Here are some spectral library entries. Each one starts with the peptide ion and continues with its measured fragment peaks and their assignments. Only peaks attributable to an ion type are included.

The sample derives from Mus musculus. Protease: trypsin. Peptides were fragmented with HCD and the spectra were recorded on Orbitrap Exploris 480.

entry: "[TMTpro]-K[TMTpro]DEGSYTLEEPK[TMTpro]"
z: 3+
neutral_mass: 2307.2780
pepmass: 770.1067
mz: [136.076, 274.693, 305.216, 426.779, 451.323, 491.300, 548.376, 563.330, 644.861, 659.409, 677.420, 686.380, 695.385, 695.885, 788.453, 806.463, 816.451, 852.552, 880.970, 881.469, 919.548, 1020.596]
intensity: [5, 4, 25, 10, 45, 6, 100, 8, 12, 10, 11, 9, 10, 14, 4, 13, 11, 4, 6, 11, 5, 5]
annotation: ["imm. Y", "y2²⁺", "tag ion", "b2²⁺", "y1", "b3²⁺", "y2", "b5²⁺", "b6²⁺", "y3-H2O", "y3", "b7-H2O²⁺", "b7²⁺", "b7²⁺+i", "y4-H2O", "y4", "b9²⁺", "b2", "b10²⁺", "b10²⁺+i", "y5", "y6"]
Match confidence: high, 99%

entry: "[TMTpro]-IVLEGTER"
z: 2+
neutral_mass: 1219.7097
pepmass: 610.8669
mz: [158.093, 175.120, 287.137, 304.164, 305.216, 388.185, 390.306, 418.301, 445.207, 462.234, 489.376, 517.370, 574.250, 591.278, 601.860, 630.455, 687.335, 704.362, 759.499, 803.431, 816.521, 899.559, 917.570]
intensity: [15, 100, 12, 9, 13, 5, 25, 50, 13, 99, 5, 50, 7, 12, 6, 33, 9, 16, 22, 39, 18, 5, 6]
annotation: ["y1-NH3", "y1", "y2-NH3", "y2", "tag ion", "y3-NH3", "a1", "b1", "y4-NH3", "y4", "a2", "b2", "y5-NH3", "y5", "precursor-H2O²⁺", "b3", "y6-NH3", "y6", "b4", "y7", "b5", "b6-H2O", "b6"]
Match confidence: high, 99%

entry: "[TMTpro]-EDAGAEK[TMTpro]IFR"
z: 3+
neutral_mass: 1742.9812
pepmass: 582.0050
mz: [120.081, 158.093, 175.120, 305.215, 549.287, 598.364, 655.370, 677.348, 748.385, 1195.719]
intensity: [20, 10, 100, 26, 27, 32, 18, 17, 15, 10]
annotation: ["imm. F", "y1-NH3", "y1", "tag ion", "b2", "y8²⁺", "b7²⁺", "b4", "b5", "y8"]
Match confidence: fairly high, 95%

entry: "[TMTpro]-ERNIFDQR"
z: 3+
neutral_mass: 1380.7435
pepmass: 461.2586
mz: [120.082, 157.109, 158.093, 175.120, 285.169, 286.153, 295.685, 303.179, 305.216, 352.706, 401.180, 406.264, 409.248, 418.207, 434.259, 474.757, 482.783, 540.298, 565.276, 573.335, 678.362, 687.379, 792.405]
intensity: [11, 4, 6, 26, 7, 12, 4, 100, 4, 5, 2, 2, 3, 5, 7, 3, 2, 25, 10, 4, 5, 11, 7]
annotation: ["imm. F", "y1-H2O", "y1-NH3", "y1", "y2-H2O", "y2-NH3", "b2²⁺", "y2", "tag ion", "b3²⁺", "y3-NH3", "a1", "b4²⁺", "y3", "b1", "y7²⁺", "b5²⁺", "b6²⁺", "y4", "b2-NH3", "y5", "b3-NH3", "y6"]
Match confidence: high, 99%

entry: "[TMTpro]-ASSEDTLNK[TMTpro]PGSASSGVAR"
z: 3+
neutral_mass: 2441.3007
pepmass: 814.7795
mz: [175.120, 229.131, 246.158, 305.216, 348.258, 376.254, 402.248, 463.286, 489.281, 550.320, 576.313, 647.351, 660.886, 679.363, 717.907, 734.383, 777.940, 791.405, 794.390, 808.777, 809.107, 824.974, 870.448, 871.430, 888.459, 895.439, 1008.521, 1034.043, 1049.557, 1122.566, 1320.767, 1434.809, 1547.894]
intensity: [20, 3, 3, 14, 4, 15, 3, 5, 3, 5, 5, 7, 7, 8, 6, 3, 21, 10, 25, 5, 9, 15, 3, 6, 100, 11, 7, 5, 3, 9, 4, 10, 4]
annotation: ["y1", "y2-NH3", "y2", "tag ion", "a1", "b1", "y4", "b2", "y5", "b3", "y6", "y7", "y11²⁺", "b4", "y12²⁺", "y8", "b9²⁺", "y9", "b5", "precursor-H2O³⁺", "precursor-NH3³⁺", "y14²⁺", "y10-H2O", "y10-NH3", "y10", "b6", "b7", "y18²⁺", "b16²⁺", "b8", "y11", "y12", "y13"]
Match confidence: high, 99%